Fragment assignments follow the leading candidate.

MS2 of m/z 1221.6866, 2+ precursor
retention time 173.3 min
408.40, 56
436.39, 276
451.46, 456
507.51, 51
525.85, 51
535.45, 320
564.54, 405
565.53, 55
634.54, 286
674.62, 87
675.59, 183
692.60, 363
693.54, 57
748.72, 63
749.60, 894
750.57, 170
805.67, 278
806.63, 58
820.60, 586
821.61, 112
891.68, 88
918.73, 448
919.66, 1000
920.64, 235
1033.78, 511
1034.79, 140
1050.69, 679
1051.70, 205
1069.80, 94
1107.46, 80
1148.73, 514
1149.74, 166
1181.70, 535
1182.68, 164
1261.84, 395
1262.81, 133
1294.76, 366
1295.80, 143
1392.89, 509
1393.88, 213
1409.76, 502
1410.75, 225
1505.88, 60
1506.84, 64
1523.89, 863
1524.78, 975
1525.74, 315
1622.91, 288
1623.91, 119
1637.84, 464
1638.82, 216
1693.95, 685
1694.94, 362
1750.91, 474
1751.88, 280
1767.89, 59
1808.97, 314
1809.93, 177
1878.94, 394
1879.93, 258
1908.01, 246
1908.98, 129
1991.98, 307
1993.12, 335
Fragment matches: b6 at 919.66, b11 at 1524.78, b4 at 749.60, y10 at 1523.89, y12 at 1693.95, b7 at 1050.69, b5 at 820.60, b8 at 1181.70, y7 at 1148.73, y6 at 1033.78, y9 at 1392.89, b10 at 1409.76, b13 at 1750.91, b12 at 1637.84, y1 at 451.46, y5 at 918.73, y2 at 564.54, y8 at 1261.84, b14 at 1878.94, b9 at 1294.76, y3 at 692.60, y12 isotope at 1694.94, b2 at 535.45, b11 isotope at 1525.74, y13 at 1808.97, y11 at 1622.91, b3 at 634.54, b13 isotope at 1751.88, y4 at 805.67, b1 at 436.39, b14 isotope at 1879.93, y14 at 1908.01, b6 isotope at 920.64, b10 isotope at 1410.75, b12 isotope at 1638.82, y9 isotope at 1393.88, b7 isotope at 1051.70, y3-NH3 at 675.59, y13 isotope at 1809.93, b4 isotope at 750.57, y7 isotope at 1149.74, b8 isotope at 1182.68, b9 isotope at 1295.80, y6 isotope at 1034.79, y8 isotope at 1262.81, y14 isotope at 1908.98, y11 isotope at 1623.91, b5 isotope at 821.61, a6 at 891.68, y3-H2O at 674.62, b11-H2O at 1506.84, y10-H2O at 1505.88, y4 isotope at 806.63, y3 isotope at 693.54, a1 at 408.40, y2 isotope at 565.53, a2 at 507.51
Likeliest peptide: (tmtpro)-MVVDAVMMLDDLLQLK(tmtpro)
Est. probability: 0.99
Molecular formula: C96[13C]14H190N20[15N]4O30S3; Precursor mass error: -0.3 ppm; Bond coverage: 15 of 15; From protein: T-complex protein 1 subunit eta (CCT7, Q99832); Protein positions: 178-193; Precursor neutral mass: 2441.359 Da; Residues whose order the peaks leave open: none

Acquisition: The sample derives from Homo sapiens. Trypsin digestion with RapiGest, TMTpro 16plex labelling, C18 SPE, Accucore150 column 180 min gradient, Orbitrap Fusion Lumos, MS3 TMT with real-time search. The sample: strain: HEK293T; material: cultured cells; extract: AHA-labelled newly synthesized proteins, streptavidin enrichment. For digestion, trypsin was used. For these measurements the instrument was Orbitrap Fusion Lumos and fragmentation was done by CID. MS2 resolution: low (0.5 m/z tolerance).